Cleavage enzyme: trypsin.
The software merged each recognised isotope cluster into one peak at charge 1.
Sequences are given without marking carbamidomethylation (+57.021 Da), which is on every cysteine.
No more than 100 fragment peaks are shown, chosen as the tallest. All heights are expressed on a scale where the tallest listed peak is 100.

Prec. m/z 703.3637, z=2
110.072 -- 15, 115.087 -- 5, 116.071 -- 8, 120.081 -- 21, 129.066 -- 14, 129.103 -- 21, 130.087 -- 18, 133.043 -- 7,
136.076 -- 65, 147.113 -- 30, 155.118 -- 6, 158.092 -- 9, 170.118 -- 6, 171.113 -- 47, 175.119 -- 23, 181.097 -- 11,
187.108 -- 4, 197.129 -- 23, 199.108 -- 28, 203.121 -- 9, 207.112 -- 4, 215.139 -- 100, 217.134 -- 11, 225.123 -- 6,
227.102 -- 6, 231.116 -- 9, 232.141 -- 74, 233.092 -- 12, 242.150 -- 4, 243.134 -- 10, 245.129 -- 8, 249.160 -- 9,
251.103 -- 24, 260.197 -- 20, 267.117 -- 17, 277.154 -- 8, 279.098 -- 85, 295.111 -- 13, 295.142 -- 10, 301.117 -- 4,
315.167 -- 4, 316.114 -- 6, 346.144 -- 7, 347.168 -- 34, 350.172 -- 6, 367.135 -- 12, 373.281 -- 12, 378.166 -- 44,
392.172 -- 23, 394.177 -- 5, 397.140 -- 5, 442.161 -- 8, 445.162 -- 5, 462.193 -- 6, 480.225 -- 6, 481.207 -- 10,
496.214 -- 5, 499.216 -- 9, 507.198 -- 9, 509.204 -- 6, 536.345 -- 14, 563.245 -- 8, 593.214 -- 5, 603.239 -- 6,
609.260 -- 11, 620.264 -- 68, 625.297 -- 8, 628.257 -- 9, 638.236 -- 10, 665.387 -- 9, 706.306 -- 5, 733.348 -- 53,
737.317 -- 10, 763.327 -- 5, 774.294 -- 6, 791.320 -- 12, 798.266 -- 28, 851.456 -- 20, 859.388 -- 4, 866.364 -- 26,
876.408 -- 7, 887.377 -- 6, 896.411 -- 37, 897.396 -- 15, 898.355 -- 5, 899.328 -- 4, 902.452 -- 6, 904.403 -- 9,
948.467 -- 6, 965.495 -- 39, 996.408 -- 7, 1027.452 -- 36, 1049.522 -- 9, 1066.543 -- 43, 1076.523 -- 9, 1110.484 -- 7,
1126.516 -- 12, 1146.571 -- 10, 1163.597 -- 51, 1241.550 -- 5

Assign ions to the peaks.
129.103	y1-H2O
130.087	y1-NH3
136.076	immonium Y
147.113	y1
215.139	a2
225.123	b2-H2O
243.134	b2
260.197	y2
301.117	internal-NGE
316.114	internal-GEE
373.281	y3
499.216	internal-PTNGE
536.345	y4
628.257	internal-PTNGEE
665.387	y5
851.456	y7
948.467	y8-NH3
965.495	y8
1049.522	y9-NH3
1066.543	y9
1146.571	y10-NH3
1163.597	y10

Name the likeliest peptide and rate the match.
- EIPTNGEEYLLK (99%)

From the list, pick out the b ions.
b2.

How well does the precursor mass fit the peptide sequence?
Expected m/z 703.3641; deviation -0.6 ppm.

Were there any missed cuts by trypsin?
Count: 0.

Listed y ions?
y1, y2, y3, y4, y5, y7, y8, y9 and y10.